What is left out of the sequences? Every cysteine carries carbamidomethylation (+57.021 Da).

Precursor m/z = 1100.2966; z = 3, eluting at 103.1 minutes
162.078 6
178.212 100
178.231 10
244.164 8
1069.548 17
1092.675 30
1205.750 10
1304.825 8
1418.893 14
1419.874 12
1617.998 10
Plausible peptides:
- NDEELNKLLGK(gg)VTIAQGGVLPNIQAVLLPK	55%
Measured neutral mass: 3297.868 Da
Identified fragments: y10+ at 1092.675, b9+ at 1069.548, y14+ at 1418.893, y11+ at 1205.750, y16+ at 1617.998, y12+ at 1304.825, y2+ at 244.164

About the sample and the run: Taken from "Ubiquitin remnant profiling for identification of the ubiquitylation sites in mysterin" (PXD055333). The biological material was derived from Homo sapiens. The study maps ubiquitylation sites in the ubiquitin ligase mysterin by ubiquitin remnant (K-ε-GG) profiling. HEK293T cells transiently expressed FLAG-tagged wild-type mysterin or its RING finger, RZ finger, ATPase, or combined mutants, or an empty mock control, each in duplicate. Conditions of this sample: strain: HEK293T; material: cells; genotype: mysterin wild type overexpression; extract: K-ε-GG ubiquitin remnant peptide enrichment. Digestion: trypsin. Run on Orbitrap Fusion Lumos, fragmented with HCD.